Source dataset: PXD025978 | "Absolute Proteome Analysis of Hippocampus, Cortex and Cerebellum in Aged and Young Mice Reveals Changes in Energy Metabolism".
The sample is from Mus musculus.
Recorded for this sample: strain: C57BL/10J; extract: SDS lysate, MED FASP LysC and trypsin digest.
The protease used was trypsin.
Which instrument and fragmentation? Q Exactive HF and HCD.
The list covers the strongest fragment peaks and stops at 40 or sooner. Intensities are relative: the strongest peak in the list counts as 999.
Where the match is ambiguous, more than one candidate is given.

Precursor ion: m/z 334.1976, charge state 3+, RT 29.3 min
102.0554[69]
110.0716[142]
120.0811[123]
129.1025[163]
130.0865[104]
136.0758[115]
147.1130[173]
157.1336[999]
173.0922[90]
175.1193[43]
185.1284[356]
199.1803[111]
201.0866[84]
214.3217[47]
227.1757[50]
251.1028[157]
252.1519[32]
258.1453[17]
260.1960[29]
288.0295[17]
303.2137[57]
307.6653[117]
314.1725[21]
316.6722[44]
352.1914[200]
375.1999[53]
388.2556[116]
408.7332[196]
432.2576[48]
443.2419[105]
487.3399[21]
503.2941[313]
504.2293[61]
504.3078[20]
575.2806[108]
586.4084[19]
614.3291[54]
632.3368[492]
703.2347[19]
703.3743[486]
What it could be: {"ALLAEAERK": "high"}
Formula: C43H77N13O14 | Theoretical neutral mass: 999.5713 Da | Mass error: -0.3 ppm | Bond coverage: 7 of 8 | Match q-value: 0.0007 | Protein match: Alpha-soluble NSF attachment protein (Napa, Q9DB05) | Position in protein: 12-20 | Precursor neutral mass: 999.571 Da | Residues the ladder does not order: A1-L2
Ions assigned: a(2) = 157.13, y(5) = 632.34, y(6) = 703.37, b(2) = 185.13, y(4) = 503.29, y(6)++ = 352.19, y(7)++ = 408.73, y(1) = 147.11, y(1)-H2O = 129.10, y(5)-H2O++ = 307.67, int. LL-CO = 199.18, y(1)-NH3 = 130.09, int. AE-CO = 173.09, int. AE = 201.09, immonium E = 102.06, y(2) = 303.21, y(5)-H2O = 614.33, int. LL = 227.18, y(3) = 432.26, y(5)++ = 316.67, y(4)++ = 252.15, int. LAE = 314.17